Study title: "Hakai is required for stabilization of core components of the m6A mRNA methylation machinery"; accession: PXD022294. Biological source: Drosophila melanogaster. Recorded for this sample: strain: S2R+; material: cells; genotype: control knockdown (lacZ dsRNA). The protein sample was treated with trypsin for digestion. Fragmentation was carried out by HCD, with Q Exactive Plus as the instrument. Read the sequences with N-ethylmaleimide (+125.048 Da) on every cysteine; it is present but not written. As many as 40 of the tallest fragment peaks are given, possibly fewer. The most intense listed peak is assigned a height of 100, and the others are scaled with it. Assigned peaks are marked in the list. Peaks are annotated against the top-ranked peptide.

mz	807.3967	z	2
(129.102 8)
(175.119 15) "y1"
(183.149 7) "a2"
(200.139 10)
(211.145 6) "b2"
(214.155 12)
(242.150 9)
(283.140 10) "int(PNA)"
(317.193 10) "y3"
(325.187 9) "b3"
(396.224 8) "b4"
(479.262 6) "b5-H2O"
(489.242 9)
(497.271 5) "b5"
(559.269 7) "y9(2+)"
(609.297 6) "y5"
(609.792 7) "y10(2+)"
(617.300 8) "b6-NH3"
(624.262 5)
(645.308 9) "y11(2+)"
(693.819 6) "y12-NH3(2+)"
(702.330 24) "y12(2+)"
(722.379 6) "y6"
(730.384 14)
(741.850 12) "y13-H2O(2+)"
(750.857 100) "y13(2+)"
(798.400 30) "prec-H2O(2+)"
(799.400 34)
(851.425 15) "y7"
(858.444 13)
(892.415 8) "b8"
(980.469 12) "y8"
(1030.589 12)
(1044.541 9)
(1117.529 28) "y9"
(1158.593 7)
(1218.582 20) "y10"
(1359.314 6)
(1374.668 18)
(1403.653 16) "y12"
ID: IPNATHEEIYEAAR (prob. 99%)
Formula: C70H108N20O24; Theoretical neutral mass: 1612.7845 Da; Intensity explained: 70%; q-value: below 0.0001; From protein: Protein unc-13 homolog 4B (stac, Q9VBY8); Taxon: Drosophila melanogaster; Precursor neutral mass: 1612.779 Da; Order taken from the database: Y10-E11